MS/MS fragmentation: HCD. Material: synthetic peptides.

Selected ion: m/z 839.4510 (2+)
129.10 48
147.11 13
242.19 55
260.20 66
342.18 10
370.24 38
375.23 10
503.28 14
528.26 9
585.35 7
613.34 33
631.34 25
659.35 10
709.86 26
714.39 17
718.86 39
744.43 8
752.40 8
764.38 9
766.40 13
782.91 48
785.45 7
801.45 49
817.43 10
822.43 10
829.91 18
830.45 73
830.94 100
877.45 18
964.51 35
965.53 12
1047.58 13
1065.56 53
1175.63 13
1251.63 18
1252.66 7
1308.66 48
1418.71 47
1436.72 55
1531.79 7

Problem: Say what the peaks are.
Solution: y1 147.11, y2 260.20, y3 375.23, y4 503.28, y5 631.34, y6 744.43, y7 801.45, y8 964.51, y9 1065.56, y10 1251.63, y11 1308.66, y12 1436.72, y12^2 718.86, y13^2 782.91, b2 242.19, b3 370.24, b5 613.34, b6 714.39, b7 877.45, b9 1047.58, b10 1175.63, b12 1418.71, b12^2 709.86, b13 1531.79, b13^2 766.40, y1-H2O 129.10, a5 585.35, p-H2O^2 830.45, p-NH3^2 830.94

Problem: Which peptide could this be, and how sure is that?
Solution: IKQGWTYGIQQDLK
Match probability: 99%

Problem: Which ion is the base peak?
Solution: The peak at m/z 830.94 is the ion p-NH3^2, which here means the whole peptide after loss of ammonia.

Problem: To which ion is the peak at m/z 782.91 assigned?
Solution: The ion y13^2 gives the peak at m/z 782.91; it corresponds to the last 13 residues (KQGWTYGIQQDLK), charge 2+.

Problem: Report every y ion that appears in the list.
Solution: y1, y2, y3, y4, y5, y6, y7, y8, y9, y10, y11, y12 and y13.

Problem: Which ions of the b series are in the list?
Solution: b2, b3, b5, b6, b7, b9, b10, b12 and b13.